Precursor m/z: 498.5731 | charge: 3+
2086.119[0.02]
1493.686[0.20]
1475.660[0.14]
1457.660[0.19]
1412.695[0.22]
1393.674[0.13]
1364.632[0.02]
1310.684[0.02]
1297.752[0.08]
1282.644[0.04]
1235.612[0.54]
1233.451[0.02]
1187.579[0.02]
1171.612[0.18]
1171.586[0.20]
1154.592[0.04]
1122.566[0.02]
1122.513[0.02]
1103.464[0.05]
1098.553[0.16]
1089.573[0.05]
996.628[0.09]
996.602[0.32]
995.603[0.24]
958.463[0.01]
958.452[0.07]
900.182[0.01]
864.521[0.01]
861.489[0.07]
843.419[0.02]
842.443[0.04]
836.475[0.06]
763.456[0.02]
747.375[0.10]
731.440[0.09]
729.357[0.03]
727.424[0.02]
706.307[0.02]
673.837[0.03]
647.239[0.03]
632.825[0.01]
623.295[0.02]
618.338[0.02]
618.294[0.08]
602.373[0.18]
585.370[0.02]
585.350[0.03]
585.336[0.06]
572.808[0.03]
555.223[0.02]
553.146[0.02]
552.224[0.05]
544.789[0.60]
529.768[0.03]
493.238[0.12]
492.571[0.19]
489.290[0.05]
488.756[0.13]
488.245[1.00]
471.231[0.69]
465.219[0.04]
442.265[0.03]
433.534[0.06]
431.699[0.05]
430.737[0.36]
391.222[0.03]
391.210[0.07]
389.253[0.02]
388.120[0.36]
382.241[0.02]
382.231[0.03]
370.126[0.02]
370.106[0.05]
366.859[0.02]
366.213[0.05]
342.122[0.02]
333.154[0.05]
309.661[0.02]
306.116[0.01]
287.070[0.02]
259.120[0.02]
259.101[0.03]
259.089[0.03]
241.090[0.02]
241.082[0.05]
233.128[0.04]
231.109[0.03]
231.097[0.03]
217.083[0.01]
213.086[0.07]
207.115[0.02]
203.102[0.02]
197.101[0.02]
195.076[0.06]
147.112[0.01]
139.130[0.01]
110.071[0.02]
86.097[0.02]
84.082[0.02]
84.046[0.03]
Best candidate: EEM(ox)LDEEGRTRL [99%]
Molecular formula: C59H100N18O25S | Precursor error: +9.8 ppm | Bonds covered: 8 of 11 | Protein match: RNA polymerase-associated protein LEO1 (LEO1, Q8WVC0) | Protein positions: 401-412 | Taxon: Homo sapiens
Peaks accounted for:
389.253,y3
602.373,y5
366.213,y6 2+
430.737,y7 2+
488.245,y8 2+
544.789,y9 2+
1235.612,y10
618.294,y10 2+
1364.632,y11
259.089,b2
585.350,y5-NH3
842.443,y7-H2O
843.419,y7-NH3
958.463,y8-NH3
1171.612,y10-CH4SO
241.082,b2-H2O
388.120,b3-H2O
231.097,a2
492.571,precursor-H2O 3+
1493.686,precursor
86.097,immonium L/I

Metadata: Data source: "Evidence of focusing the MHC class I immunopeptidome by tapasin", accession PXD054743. Material from Homo sapiens was analysed. Sample conditions: strain: LCL 721.220; material: B-lymphoblast cell line; genotype: HLA-B*44:05 with tapasin; extract: MHC class I immunoaffinity purified peptides, acid eluted; fraction: 4. Proteolytic digestion was not part of the sample preparation. Run on TripleTOF 5600.